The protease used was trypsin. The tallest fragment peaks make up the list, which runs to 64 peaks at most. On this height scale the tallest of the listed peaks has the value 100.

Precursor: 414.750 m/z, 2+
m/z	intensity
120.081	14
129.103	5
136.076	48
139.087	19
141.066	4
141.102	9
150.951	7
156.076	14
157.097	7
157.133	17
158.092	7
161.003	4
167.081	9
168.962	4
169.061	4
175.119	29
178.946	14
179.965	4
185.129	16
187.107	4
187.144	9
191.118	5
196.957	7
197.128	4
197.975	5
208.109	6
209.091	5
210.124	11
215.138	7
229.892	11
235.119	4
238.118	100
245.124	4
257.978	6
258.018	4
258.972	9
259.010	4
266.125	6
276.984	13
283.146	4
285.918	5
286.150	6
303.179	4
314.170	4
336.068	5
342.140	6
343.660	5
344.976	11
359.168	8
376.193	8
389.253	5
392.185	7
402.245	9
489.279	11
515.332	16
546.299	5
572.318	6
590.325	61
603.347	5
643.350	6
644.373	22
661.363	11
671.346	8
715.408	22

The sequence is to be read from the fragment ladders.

The precursor appears at m/z 414.750 with charge 2+; its neutral mass is 827.485 Da.

Beginning at water plus a proton (19.018), read the y ions from the C-terminus:
y1 175.119: +156.101 = R
y2 303.179: +128.060 = Q
y3 402.245: +99.066 = V
y4 515.332: +113.087 = L/I
y5 644.373: +129.041 = E
y6 715.408: +71.035 = A
Step from the final y ion to the whole peptide (MH+): 113.08 = L/I

b-ion ladder, read starting at the N-terminus, from a single proton (1.007):
b2 185.129: +184.122 = a gap (could be A + L/I, in either order)
b3 314.170: +129.041 = E

Matched to LAEIVQR, 827.487 Da calc. Caveat: nothing in these steps tells L from I.

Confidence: 99%
Ions assigned: 157.13: a2 | 158.09: y1-NH3 | 175.12: y1 | 185.13: b2 | 286.15: y2-NH3 | 303.18: y2 | 314.17: b3 | 402.25: y3 | 515.33: y4 | 644.37: y5 | 715.41: y6